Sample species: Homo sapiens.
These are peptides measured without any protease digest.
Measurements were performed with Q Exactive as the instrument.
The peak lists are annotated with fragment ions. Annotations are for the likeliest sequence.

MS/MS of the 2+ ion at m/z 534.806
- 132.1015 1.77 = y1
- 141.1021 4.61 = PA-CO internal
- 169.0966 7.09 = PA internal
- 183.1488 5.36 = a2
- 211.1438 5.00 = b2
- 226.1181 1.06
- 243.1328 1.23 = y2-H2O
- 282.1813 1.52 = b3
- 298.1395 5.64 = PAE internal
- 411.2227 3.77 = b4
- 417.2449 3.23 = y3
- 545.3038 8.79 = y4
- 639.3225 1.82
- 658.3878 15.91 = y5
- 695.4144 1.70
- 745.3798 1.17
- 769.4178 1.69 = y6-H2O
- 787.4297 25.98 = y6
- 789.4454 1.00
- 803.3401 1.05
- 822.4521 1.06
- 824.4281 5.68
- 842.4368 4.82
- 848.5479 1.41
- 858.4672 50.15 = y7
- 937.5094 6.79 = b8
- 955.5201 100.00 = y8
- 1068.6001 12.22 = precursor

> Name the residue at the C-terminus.
Leucine or isoleucine, i.e. L/I.

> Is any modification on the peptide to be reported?
Nope.

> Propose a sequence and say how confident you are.
LPAELQREL
Match confidence: 0.99
Other possibilities: none

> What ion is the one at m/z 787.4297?
At m/z 787.4297: y6, corresponding to the last 6 residues (ELQREL), charge 1+.

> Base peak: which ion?
m/z 955.5201 is y8: the last 8 residues (PAELQREL), charge 1+.

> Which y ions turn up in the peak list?
y1, y3, y4, y5, y6, y7 and y8.